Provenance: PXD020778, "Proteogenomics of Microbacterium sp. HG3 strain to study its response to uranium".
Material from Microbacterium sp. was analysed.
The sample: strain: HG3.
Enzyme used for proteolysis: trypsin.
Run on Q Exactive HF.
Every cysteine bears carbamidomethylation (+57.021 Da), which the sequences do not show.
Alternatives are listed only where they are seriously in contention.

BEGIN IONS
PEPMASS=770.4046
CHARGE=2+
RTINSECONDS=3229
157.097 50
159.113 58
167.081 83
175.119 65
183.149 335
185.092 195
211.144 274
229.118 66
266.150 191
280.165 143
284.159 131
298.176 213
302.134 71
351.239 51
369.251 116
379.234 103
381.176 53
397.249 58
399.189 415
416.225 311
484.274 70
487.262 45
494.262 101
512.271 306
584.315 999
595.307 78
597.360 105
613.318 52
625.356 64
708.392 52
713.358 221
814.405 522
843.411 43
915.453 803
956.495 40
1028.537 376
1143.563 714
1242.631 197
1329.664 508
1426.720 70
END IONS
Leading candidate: LPSVDLTTEPAPGSR
Assignment confidence: confident
Modifications: none
Calculated mass: 1538.7940 Da
Order taken from the database: P12-S14
Annotated peaks: 157.10 (int(PS-CO)); 167.08 (int(PS-H2O)); 175.12 (y1); 183.15 (a2); 185.09 (int(PS)); 211.14 (b2); 229.12 (int(DL)); 266.15 (int(PAP)); 280.17 (b3-H2O); 284.16 (int(PSV)); 298.18 (b3); 302.13 (int(SVD)); 379.23 (b4-H2O); 399.19 (y8-NH3²⁺); 416.23 (y4); 484.27 (a5); 487.26 (y5); 494.26 (b5-H2O); 512.27 (b5); 584.32 (y6); 597.36 (a6); 613.32 (int(PSVDLT)); 625.36 (b6); 708.39 (b7-H2O); 713.36 (y7); 814.41 (y8); 915.45 (y9); 956.50 (b9); 1028.54 (y10); 1143.56 (y11); 1242.63 (y12); 1329.66 (y13); 1426.72 (y14)